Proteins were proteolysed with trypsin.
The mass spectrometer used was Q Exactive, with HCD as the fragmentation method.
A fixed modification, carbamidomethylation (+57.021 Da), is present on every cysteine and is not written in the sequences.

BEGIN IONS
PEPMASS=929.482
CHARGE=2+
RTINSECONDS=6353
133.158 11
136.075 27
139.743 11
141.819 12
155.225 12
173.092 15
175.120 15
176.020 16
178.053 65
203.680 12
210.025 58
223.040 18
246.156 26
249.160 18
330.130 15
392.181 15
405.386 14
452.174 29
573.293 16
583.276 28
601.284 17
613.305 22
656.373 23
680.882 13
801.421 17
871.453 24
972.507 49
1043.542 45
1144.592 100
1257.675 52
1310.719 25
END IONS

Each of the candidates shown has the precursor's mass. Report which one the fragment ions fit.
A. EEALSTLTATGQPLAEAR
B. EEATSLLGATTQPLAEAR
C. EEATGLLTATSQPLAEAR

Result: C, EEATGLLTATSQPLAEAR.

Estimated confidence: secure
Labelled peaks:
mz,ion
175.12,y1
246.16,y2
656.37,y6
871.45,y8
972.51,y9
1043.54,y10
1144.59,y11
1257.68,y12
330.13,b3
601.28,b6
583.28,b6-H2O
173.09,internal AT